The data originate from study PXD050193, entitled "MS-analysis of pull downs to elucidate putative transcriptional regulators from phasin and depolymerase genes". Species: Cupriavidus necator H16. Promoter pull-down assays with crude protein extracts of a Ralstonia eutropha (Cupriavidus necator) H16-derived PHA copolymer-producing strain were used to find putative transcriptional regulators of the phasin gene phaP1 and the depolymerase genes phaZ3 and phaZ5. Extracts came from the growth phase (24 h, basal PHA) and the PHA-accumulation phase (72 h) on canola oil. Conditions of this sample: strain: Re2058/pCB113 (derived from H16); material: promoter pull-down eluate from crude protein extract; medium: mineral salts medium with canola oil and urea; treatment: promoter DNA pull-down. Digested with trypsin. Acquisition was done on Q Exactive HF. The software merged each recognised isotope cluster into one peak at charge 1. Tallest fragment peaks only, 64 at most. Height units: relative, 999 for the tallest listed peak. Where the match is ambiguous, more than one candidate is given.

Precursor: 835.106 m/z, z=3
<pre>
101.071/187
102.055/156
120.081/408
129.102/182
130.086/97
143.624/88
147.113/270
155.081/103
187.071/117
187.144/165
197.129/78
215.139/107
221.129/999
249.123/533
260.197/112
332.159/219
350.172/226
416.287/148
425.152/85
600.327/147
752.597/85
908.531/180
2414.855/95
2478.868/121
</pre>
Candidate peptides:
1. TFTLSPDLDASRIEANLQDGVLK | 90%
PTMs: none; Matched intensity: 82%; Backbone bonds with an ion: 5 of 22; Observed mass: 2502.296 Da
Annotation:
- 147.113: y1 +K
- 260.197: y2 +L
- 416.287: y4 +GV
- 249.123: b2 +TF
- 350.172: b3 +T
- 129.102: y1-H2O
- 130.086: y1-NH3
- 332.159: b3-H2O
- 221.129: a2
- 187.071: int(DA)
- 187.144: int(TL-CO)
- 197.129: int(TL-H2O)
- 215.139: int(TL)
- 101.071: Q immonium
- 102.055: E immonium
- 120.081: F immonium